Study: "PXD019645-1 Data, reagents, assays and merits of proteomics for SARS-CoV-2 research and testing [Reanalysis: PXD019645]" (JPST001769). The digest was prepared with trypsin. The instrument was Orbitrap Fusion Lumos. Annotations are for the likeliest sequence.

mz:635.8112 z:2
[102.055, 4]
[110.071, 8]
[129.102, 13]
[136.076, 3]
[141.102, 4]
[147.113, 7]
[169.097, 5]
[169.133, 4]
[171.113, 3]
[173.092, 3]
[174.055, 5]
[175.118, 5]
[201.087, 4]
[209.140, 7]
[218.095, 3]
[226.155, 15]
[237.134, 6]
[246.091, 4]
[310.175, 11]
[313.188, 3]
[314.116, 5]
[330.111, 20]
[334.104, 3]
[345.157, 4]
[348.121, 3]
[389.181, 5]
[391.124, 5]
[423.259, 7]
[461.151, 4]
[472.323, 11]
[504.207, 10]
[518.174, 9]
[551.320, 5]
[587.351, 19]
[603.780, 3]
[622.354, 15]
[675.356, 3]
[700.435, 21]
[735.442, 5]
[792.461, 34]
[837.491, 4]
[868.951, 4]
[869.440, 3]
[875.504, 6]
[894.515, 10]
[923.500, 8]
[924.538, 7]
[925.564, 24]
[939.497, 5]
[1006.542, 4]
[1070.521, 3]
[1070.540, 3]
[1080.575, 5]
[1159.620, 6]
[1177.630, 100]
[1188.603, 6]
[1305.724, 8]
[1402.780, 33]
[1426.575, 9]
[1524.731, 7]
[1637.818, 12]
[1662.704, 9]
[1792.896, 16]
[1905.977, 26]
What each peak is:
| m/z | ion |
|---|---|
| 147.113 | y1 |
| 310.175 | y2 |
| 423.259 | y3 |
| 551.320 | y4 |
| 622.354 | y5 |
| 735.442 | y6 |
| 792.461 | y7 |
| 923.500 | y8 |
| 1070.540 | y9 |
| 201.087 | b2 |
| 348.121 | b3 |
| 129.102 | y1-18 |
| 1006.542 | y9-64 |
| 330.111 | b3-18 |
| 461.151 | b4-18 |
| 518.174 | b5-18 |
| 102.055 | a1 |
| 173.092 | a2 |
| 313.188 | int. LAQ |
| 136.076 | imm Y |
Possible peptides: {"EAM(ox)MGLAQLYK": "50%", "EAM(ox)MGLAQIYK": "50%"}
Mass alone cannot separate the I and L versions.
Neutral mass: 1269.608 Da